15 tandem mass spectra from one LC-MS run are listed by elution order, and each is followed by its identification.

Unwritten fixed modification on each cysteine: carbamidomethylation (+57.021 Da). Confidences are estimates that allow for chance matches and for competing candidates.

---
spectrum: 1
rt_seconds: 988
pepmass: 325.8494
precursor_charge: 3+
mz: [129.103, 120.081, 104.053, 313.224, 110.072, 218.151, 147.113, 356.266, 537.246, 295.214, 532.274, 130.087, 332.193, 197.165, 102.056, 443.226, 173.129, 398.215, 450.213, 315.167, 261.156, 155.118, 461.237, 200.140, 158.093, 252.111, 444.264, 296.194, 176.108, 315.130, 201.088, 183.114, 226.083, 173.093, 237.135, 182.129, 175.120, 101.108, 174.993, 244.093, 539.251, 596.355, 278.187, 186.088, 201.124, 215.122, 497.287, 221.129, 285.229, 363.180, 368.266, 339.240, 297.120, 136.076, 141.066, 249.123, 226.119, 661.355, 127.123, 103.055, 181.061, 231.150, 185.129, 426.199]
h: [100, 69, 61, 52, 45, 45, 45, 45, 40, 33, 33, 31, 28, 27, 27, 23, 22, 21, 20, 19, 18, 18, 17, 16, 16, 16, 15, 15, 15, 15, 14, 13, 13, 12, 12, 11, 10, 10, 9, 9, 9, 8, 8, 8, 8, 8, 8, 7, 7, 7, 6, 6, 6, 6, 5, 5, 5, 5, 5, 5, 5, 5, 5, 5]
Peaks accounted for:
101.108 a1
102.056 Imm-E
104.053 Imm-M
129.103 y1-H2O
130.087 y1-NH3
147.113 y1
158.093 int. NA-CO
173.093 int. AE-CO
182.129 b2-H2O
183.114 b2-NH3
185.129 int. AL
186.088 int. NA
200.140 b2
201.088 int. AE
201.124 y2-NH3
218.151 y2
226.083 int. EN-H2O
244.093 int. EN
285.229 a3
295.214 b3-H2O
297.120 int. AEN-H2O
313.224 b3
315.130 int. AEN
315.167 y3-NH3
332.193 y3
443.226 y4-H2O
444.264 b4
461.237 y4
497.287 b5-H2O
532.274 y5
Candidate: KALMAENAK (99%)

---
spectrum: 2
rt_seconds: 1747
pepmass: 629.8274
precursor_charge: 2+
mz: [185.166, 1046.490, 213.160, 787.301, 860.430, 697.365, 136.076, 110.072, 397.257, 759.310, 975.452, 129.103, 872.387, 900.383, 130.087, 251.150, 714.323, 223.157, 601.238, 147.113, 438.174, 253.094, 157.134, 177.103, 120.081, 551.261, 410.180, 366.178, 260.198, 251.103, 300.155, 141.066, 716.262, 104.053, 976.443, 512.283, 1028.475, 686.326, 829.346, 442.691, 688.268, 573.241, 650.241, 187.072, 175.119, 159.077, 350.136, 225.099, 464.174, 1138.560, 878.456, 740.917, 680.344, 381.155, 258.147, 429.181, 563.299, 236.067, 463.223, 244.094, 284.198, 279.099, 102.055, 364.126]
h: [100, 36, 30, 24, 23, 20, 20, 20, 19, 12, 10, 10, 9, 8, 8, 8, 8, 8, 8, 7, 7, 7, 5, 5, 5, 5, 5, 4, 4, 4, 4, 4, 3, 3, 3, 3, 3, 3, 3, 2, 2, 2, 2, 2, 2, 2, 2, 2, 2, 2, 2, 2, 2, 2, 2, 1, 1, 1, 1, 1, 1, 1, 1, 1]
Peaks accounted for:
110.072 Imm-H
129.103 y1-H2O
130.087 y1-NH3
136.076 Imm-Y
147.113 y1
159.077 int. AD-CO
185.166 a2
187.072 int. AD
213.160 b2
223.157 int. HI-CO
225.099 int. DH-CO
244.094 int. QD
251.103 int. DY-CO
251.150 int. HI
253.094 int. DH
260.198 y2
279.099 int. DY
284.198 b3
300.155 int. IAD
350.136 int. ADY
366.178 int. DHI
381.155 int. QDH
397.257 y3
438.174 int. GQDH
463.223 int. IADY
512.283 y4
680.344 y6-NH3
697.365 y6
860.430 y7
975.452 y8
1028.475 y9-H2O
1046.490 y9
Candidate: VIADYGQDHIK (99%)

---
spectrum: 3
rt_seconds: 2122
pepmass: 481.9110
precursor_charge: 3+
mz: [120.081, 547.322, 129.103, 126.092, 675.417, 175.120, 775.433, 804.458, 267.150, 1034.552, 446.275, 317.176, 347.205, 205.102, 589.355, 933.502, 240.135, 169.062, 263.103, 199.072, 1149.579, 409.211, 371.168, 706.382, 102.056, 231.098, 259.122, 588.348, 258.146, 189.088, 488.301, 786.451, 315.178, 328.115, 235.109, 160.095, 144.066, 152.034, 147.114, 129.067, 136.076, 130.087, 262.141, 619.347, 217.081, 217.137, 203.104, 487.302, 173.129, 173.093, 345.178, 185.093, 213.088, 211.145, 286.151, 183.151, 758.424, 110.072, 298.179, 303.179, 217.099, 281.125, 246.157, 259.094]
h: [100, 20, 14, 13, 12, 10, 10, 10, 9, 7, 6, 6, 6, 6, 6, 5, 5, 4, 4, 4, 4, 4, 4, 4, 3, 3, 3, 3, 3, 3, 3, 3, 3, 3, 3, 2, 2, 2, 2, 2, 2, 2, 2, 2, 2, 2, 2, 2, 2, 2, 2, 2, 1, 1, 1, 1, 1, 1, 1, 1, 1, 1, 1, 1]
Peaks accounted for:
102.056 Imm-E
120.081 Imm-F
173.093 int. TA
175.120 y1
189.088 int. DT-CO
199.072 int. DT-H2O
203.104 int. TE-CO
213.088 int. TE-H2O
217.081 int. DT
231.098 int. TE
235.109 int. FD-CO
240.135 int. EK-H2O
246.157 y2
258.146 int. EK
259.094 int. EE
263.103 int. FD
267.150 a2
347.205 y3
446.275 y4
547.322 y5
675.417 y6
786.451 y7-H2O
804.458 y7
933.502 y8
1034.552 y9
1149.579 y10
Candidate: FFDTEEKTVTAR (99%)

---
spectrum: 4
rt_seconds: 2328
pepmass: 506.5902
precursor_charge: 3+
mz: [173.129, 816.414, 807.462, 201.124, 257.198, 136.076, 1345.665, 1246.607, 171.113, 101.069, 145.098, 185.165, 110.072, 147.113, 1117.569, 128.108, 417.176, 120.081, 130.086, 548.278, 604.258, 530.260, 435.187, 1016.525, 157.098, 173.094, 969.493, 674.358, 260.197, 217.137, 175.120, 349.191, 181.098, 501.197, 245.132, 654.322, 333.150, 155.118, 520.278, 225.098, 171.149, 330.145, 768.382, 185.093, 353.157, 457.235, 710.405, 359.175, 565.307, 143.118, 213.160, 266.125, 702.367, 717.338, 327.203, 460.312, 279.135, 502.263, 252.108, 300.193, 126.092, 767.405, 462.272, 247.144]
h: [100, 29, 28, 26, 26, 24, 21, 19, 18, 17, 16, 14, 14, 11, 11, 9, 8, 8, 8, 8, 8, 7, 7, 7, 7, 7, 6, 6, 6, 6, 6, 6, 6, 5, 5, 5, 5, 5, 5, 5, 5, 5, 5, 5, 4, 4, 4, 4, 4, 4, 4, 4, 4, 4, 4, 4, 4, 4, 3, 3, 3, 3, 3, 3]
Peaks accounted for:
120.081 Imm-F
136.076 Imm-Y
145.098 a2
173.094 b2
175.120 y1
502.263 y7++
768.382 y5-NH3
1117.569 y8
1246.607 y9
1345.665 y10
Candidate: TAVENAFYQYRR (90%)

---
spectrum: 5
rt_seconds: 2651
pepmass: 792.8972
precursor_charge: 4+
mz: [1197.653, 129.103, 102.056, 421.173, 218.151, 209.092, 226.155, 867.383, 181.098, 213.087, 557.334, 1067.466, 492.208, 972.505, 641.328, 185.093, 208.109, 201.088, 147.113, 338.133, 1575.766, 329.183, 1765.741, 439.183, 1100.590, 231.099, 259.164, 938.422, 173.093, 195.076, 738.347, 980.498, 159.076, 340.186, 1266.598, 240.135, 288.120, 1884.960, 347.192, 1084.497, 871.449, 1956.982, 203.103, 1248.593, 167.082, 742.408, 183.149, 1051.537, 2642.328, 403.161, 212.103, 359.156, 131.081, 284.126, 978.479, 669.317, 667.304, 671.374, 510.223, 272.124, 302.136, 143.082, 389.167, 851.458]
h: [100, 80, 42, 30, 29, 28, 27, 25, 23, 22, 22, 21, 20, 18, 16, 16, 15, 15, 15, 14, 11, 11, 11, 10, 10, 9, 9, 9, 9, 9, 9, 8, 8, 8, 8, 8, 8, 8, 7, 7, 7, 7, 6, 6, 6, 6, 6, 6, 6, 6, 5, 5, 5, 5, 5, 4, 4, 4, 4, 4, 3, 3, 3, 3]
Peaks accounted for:
102.056 Imm-E
129.103 y1-H2O
131.081 int. AS-CO
143.082 int. AA
147.113 y1
159.076 int. AS
173.093 int. TA
201.088 int. AE
203.103 int. ET-CO
208.109 b2-H2O
209.092 b2-NH3
212.103 int. NP
213.087 int. ET-H2O
218.151 y2
226.155 int. PK
231.099 int. ET
272.124 int. AEA
284.126 int. ETA-H2O
288.120 int. SAE
302.136 int. ETA
329.183 y3-H2O
338.133 b3-NH3
340.186 int. PLE
347.192 y3
359.156 int. ASAE
389.167 int. AETS
439.183 b4-NH3
510.223 b5-NH3
557.334 y5
641.328 int. PKTEAN
667.304 b7-H2O
669.317 b14-H2O++
671.374 y6
738.347 b8-H2O
742.408 y7
867.383 b9-H2O
871.449 y8
938.422 b10-H2O
972.505 y9
1067.466 b11-H2O
1100.590 y10
1197.653 y11
1266.598 b13-H2O
1884.960 y18
2642.328 y26
Candidate: QPETAASAEAEKAAETSAEVPKTEANPLEAK (90%)

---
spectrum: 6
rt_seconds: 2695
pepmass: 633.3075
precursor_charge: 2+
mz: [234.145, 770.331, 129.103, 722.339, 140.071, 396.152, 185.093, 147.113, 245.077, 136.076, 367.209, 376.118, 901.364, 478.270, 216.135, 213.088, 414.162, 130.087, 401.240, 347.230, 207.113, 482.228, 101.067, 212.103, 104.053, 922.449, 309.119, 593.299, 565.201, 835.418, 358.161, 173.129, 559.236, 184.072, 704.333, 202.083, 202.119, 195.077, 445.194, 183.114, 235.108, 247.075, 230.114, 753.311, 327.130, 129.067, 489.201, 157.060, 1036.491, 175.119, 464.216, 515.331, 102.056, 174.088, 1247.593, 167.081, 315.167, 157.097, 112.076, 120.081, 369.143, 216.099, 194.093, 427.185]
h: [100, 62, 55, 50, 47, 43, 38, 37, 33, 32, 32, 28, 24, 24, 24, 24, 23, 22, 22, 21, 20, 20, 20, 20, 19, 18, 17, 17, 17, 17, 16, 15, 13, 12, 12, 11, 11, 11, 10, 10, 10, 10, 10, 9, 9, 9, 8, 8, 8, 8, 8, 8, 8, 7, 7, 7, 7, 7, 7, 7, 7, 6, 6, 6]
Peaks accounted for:
102.056 Imm-E
104.053 Imm-M
129.103 y1-H2O
130.087 y1-NH3
147.113 y1
174.088 int. NS-CO
184.072 int. NS-H2O
202.083 int. NS
202.119 a2
212.103 b2-H2O
213.088 b2-NH3
216.099 int. TN
216.135 y2-H2O
230.114 b2
234.145 y2
245.077 int. ED
247.075 int. DM
315.167 int. NSI
327.130 b3-NH3
347.230 y3
358.161 int. IED
376.118 int. EDM
414.162 b4-NH3
445.194 int. SIED
478.270 y4
489.201 int. IEDM
593.299 y5
704.333 y6-H2O
722.339 y6
770.331 b7-H2O
835.418 y7
901.364 b8-H2O
922.449 y8
1036.491 y9
Candidate: QTNSIEDMISK (99%)

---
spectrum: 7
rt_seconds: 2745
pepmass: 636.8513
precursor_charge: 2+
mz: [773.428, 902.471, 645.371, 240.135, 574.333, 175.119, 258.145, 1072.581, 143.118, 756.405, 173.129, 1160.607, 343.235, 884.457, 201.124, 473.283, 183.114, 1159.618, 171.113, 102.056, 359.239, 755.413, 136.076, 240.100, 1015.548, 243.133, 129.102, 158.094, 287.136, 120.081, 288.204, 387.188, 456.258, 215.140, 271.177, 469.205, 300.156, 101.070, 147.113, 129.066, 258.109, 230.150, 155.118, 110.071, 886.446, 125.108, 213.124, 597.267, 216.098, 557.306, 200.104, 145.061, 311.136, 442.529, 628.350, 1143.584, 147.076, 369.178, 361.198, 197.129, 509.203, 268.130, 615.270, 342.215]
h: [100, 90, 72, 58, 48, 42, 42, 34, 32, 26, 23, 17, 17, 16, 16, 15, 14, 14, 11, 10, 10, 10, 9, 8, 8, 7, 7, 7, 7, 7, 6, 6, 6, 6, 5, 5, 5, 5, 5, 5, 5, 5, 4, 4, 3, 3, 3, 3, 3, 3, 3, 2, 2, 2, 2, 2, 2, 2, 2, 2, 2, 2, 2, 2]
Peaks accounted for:
101.070 Imm-Q
102.056 Imm-E
143.118 int. GL-CO
145.061 int. SG
158.094 y1-NH3
171.113 int. GL
173.129 a2
175.119 y1
183.114 b2-H2O
200.104 int. QA
201.124 b2
215.140 int. LE-CO
216.098 int. TN
230.150 a3
240.100 int. EQ-H2O
240.135 b3-H2O
243.133 int. LE
258.109 int. EQ
258.145 b3
271.177 y2-NH3
287.136 int. ATN
288.204 y2
300.156 int. GLE
342.215 y3-NH3
359.239 y3
387.188 int. SGLE
456.258 y4-NH3
473.283 y4
557.306 y5-NH3
574.333 y5
645.371 y6
755.413 y7-H2O
756.405 y7-NH3
773.428 y7
884.457 y8-H2O
902.471 y8
1015.548 y9
1072.581 y10
1159.618 y11
Candidate: LSGLEQATNALR (99%)

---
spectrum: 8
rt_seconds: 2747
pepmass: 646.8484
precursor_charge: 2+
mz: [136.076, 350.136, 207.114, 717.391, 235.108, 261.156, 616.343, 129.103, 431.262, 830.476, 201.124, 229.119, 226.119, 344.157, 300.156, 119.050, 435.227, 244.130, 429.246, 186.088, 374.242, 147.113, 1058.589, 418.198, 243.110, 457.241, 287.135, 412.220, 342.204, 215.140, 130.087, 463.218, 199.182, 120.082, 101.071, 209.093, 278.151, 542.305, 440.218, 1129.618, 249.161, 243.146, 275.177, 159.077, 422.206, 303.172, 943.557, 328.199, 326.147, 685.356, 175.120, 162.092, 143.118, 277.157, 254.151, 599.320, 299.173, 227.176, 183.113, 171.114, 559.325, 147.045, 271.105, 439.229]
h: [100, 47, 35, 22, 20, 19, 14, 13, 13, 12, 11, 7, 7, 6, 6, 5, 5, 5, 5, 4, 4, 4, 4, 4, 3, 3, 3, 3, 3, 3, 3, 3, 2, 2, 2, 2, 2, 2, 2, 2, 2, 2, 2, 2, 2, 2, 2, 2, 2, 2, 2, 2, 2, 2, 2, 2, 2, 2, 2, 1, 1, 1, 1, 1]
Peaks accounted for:
101.071 Imm-Q
129.103 y1-H2O
130.087 y1-NH3
136.076 Imm-Y
143.118 int. GI-CO
147.113 y1
159.077 int. TG
171.114 int. GI
186.088 int. GQ
199.182 int. LL-CO
201.124 int. DL-CO
207.114 a2
215.140 int. LT
227.176 int. LL
229.119 int. DL
235.108 b2
243.110 int. GQG
243.146 y2-H2O
244.130 y2-NH3
261.156 y2
287.135 int. TGQ
299.173 int. QGI
300.156 int. ADL
342.204 int. DLL
344.157 int. TGQG
350.136 b3
374.242 y3
431.262 y4
435.227 a4
463.218 b4
559.325 y5
599.320 y6-NH3
616.343 y6
717.391 y7
830.476 y8
943.557 y9
1058.589 y10
1129.618 y11
Candidate: YADLLTGQGINK (99%)

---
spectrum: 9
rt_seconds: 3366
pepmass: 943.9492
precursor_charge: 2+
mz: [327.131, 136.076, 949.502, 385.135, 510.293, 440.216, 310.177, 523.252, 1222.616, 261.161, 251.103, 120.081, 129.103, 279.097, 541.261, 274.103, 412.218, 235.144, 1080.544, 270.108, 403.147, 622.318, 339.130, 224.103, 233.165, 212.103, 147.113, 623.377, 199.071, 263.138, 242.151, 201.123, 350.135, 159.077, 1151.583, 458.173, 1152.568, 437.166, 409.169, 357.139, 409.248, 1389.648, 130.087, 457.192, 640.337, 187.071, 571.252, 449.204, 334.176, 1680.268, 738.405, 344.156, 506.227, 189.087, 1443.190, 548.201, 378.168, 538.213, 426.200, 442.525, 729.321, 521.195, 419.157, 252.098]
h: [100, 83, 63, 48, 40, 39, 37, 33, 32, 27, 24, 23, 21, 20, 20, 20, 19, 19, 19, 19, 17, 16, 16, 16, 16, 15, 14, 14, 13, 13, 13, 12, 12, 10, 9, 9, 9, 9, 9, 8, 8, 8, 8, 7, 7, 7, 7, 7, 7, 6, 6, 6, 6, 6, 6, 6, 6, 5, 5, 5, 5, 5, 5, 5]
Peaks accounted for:
129.103 y1-H2O
130.087 y1-NH3
136.076 Imm-Y
147.113 y1
159.077 int. SA
187.071 int. AD
189.087 a2
199.071 b2-H2O
201.123 int. TV
212.103 int. PN
235.144 int. YV-CO
242.151 int. VAA
251.103 int. DY-CO
263.138 int. YV
270.108 b3-H2O
274.103 int. SAD
279.097 int. DY
310.177 y2
327.131 int. PND
334.176 int. YVA
350.135 int. ADY
378.168 int. DYV
385.135 b4-H2O
403.147 b4
409.248 y3
437.166 int. SADY
440.216 int. PNDI
449.204 int. ADYV
458.173 int. MPND
510.293 y4
541.261 int. PNDIT
548.201 b5-H2O
623.377 y5
738.405 y6
949.502 y8
1080.544 y9
1151.583 y10
1222.616 y11
Candidate: ESADYVAAMPNDITVYK (99%)

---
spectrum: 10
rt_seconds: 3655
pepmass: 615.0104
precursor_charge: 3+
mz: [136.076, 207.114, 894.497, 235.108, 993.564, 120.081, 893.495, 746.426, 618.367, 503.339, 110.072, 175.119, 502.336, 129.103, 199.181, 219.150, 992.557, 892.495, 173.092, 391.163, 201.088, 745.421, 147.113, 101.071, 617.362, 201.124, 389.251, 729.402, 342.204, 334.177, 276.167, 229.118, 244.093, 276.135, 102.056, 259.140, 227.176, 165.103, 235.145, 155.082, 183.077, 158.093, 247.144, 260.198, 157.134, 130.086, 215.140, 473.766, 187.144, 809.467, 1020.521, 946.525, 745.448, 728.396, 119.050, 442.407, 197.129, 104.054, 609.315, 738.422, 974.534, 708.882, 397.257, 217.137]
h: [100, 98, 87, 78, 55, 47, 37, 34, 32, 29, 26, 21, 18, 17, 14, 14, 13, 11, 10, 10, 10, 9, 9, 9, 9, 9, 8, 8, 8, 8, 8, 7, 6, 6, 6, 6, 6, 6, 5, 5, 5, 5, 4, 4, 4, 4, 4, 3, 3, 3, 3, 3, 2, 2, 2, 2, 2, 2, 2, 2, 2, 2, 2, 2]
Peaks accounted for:
101.071 Imm-Q
102.056 a1
110.072 Imm-H
129.103 y1-H2O
130.086 y1-NH3
147.113 y1
173.092 a2
183.077 b2-H2O
201.088 b2
260.198 y2
397.257 y3
473.766 y8++
708.882 y12++
738.422 y6
809.467 y7
946.525 y8
Candidate: EALLDILEHANVQHLK (90%)

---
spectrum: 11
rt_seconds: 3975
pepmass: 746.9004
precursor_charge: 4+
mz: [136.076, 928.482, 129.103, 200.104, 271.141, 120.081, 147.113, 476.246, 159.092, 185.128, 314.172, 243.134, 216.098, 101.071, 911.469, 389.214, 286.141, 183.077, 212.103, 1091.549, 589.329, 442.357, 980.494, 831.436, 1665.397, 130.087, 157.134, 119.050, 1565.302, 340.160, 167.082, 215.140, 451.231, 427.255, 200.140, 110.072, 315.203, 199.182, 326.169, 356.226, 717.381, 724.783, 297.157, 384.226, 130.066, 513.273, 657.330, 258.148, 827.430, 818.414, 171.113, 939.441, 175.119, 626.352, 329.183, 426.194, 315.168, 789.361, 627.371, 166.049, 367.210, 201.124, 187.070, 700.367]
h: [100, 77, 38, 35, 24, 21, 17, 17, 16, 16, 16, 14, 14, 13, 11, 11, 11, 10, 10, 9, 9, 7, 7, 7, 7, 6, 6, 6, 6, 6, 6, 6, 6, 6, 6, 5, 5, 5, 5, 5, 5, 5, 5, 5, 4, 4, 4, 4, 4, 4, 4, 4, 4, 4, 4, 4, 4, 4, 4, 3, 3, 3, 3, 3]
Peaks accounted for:
101.071 Imm-Q
129.103 y1-H2O
130.087 y1-NH3
136.076 Imm-Y
147.113 y1
157.134 int. AL-CO
171.113 int. IG
183.077 b2-NH3
185.128 int. AL
187.070 int. AD
200.104 b2
201.124 int. LS
212.103 int. PN
215.140 int. LE-CO
216.098 int. SQ
243.134 int. LE
258.148 y2-NH3
271.141 b3
314.172 int. ALE
315.168 y3-NH3
329.183 int. LSQ
340.160 int. PNQ
384.226 b4
389.214 y4
427.255 int. ALEL
476.246 y5
513.273 b5
589.329 y6
626.352 b6
700.367 y7-NH3
717.381 y7
831.436 y8
911.469 y9-NH3
928.482 y9
1091.549 y10
Candidate: AQALELLSQIGLADKENVYPNQLSGGQK (90%)

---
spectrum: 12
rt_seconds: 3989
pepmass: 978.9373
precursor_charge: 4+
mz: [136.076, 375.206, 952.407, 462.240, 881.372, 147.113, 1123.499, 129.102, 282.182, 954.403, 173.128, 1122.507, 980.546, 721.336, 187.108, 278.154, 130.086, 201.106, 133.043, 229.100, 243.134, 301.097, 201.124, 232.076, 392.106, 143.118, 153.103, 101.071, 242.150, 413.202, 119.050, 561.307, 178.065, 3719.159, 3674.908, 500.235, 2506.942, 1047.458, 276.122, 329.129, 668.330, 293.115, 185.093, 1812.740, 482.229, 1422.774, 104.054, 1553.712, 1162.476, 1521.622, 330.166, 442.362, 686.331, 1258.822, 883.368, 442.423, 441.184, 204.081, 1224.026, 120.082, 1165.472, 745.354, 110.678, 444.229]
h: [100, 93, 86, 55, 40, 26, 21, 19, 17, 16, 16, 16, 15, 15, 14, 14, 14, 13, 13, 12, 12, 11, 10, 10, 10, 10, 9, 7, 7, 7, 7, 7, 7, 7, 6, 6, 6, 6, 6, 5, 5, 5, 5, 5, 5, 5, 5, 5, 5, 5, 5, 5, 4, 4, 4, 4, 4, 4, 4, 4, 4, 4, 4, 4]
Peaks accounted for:
101.071 Imm-Q
104.054 Imm-M
120.082 Imm-F
129.102 y1-H2O
130.086 y1-NH3
133.043 Imm-C(cam)
136.076 Imm-Y
147.113 y1
173.128 int. SI-CO
185.093 int. SP
187.108 b2
201.106 int. PM-CO
201.124 int. SI
204.081 int. AC-CO
229.100 int. PM
232.076 int. AC
242.150 int. IQ
243.134 int. IE
276.122 int. TSS
278.154 y2
282.182 b3-H2O
293.115 int. YE
330.166 int. SIE
375.206 y3
392.106 int. ACC
441.184 y7++
444.229 y4-H2O
462.240 y4
561.307 y5
686.331 b7-H2O
721.336 y6
881.372 y7
952.407 y8
1122.507 y10
1224.026 y21++
Candidate: VSIETSSIQYENDDLMRPDFGDDYGIACCVSPMK (90%)

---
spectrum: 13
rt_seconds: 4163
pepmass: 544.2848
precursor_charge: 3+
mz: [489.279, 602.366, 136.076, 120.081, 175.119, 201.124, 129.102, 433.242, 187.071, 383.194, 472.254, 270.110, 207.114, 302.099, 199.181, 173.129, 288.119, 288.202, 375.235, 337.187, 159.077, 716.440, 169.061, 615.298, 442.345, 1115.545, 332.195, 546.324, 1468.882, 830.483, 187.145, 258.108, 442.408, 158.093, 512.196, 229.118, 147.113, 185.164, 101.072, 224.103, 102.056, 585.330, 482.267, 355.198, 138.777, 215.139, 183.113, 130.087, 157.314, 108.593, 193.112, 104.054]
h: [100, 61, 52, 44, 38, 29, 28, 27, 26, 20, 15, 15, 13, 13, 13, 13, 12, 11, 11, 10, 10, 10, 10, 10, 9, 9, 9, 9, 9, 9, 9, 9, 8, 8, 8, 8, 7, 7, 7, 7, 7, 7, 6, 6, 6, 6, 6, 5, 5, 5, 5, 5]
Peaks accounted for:
102.056 a1
158.093 y1-NH3
159.077 a2
169.061 b2-H2O
173.129 int. SL-CO
175.119 y1
183.113 int. SL-H2O
187.071 b2
187.145 int. TI-CO
201.124 int. SL
215.139 int. TI
229.118 int. DL
270.110 b3-H2O
288.119 b3
288.202 y2
302.099 int. DAD
375.235 y3
383.194 b4-H2O
472.254 y4-NH3
489.279 y4
585.330 y5-NH3
602.366 y5
615.298 b6
Candidate: EGTIVDADDLINSLR (99%)

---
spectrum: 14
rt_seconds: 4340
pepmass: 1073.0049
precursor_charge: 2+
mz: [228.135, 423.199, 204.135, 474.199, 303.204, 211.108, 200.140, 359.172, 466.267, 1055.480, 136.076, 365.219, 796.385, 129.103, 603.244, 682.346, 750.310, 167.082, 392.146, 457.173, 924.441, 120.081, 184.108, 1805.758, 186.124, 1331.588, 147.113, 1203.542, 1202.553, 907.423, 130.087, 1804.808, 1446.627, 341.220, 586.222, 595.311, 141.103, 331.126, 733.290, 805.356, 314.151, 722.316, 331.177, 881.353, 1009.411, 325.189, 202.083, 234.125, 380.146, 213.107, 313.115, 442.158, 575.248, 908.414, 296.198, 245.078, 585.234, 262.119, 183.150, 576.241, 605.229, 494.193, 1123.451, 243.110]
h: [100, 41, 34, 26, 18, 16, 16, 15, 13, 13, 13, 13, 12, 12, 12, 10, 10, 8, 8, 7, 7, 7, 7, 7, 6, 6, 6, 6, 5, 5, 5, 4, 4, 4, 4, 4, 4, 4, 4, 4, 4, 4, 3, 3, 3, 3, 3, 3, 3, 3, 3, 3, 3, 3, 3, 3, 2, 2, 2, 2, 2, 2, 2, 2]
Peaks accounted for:
120.081 Imm-F
129.103 y1-H2O
130.087 y1-NH3
136.076 Imm-Y
147.113 y1
186.124 y2-H2O
200.140 a2
202.083 int. NS
204.135 y2
211.108 b2-NH3
228.135 b2
234.125 int. NF-CO
243.110 int. QN
245.078 int. DE
262.119 int. NF
303.204 y3
313.115 int. NSE-H2O
325.189 int. NIP
331.126 int. NSE
341.220 b3
359.172 int. PNF
380.146 int. SEY
392.146 int. FDE
466.267 y4
474.199 int. PNFD
494.193 int. NSEY
595.311 y5
603.244 int. PNFDE
682.346 y6
750.310 int. PNFDEF
796.385 y7
907.423 y8-NH3
924.441 y8
1055.480 y9
1202.553 y10
1203.542 b10-H2O
1331.588 y11
1446.627 y12
Candidate: INIPNFDEFMQNSEYVGK (99%)

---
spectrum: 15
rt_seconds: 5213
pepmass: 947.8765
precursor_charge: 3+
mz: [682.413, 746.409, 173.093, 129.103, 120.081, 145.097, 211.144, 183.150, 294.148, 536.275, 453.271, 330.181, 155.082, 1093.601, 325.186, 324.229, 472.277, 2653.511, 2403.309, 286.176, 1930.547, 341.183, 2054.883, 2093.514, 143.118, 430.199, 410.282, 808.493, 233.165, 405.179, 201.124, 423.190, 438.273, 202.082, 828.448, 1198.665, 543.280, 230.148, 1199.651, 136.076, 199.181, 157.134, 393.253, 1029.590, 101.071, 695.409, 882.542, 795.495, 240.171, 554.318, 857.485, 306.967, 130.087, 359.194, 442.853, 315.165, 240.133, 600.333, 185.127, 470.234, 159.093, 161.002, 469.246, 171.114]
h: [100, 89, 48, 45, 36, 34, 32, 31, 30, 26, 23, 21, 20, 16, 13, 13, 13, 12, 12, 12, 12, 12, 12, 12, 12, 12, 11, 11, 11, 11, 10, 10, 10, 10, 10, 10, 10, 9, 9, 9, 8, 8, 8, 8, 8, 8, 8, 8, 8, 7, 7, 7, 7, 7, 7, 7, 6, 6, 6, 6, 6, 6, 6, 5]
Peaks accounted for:
120.081 Imm-F
129.103 y1-H2O
130.087 y1-NH3
145.097 a2
155.082 b2-H2O
173.093 b2
230.148 y2-CH4SO
286.176 b3
294.148 y2
315.165 int. ISN
324.229 int. LPI
325.186 y5++
359.194 y3-CH4SO
405.179 y3-H2O
423.190 y3
438.273 int. PGIGI
453.271 int. PIIE
469.246 b5-H2O
472.277 y4-CH4SO
536.275 y4
600.333 b6
682.413 y6-CH4SO
746.409 y6
795.495 y7-CH4SO
828.448 b8
1093.601 y9
1198.665 b11
Candidate: TAISNLDILKEPGIGIIFSLPIIEM(+15.99)K (90%)

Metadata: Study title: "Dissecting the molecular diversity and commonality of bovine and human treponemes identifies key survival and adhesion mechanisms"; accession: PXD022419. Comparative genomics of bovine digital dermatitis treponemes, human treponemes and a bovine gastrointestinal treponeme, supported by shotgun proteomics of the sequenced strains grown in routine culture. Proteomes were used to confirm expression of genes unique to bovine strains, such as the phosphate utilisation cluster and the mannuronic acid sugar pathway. Experimental condition: material: cell pellet. Proteolysis: trypsin. The experiment used Q Exactive as its mass spectrometer.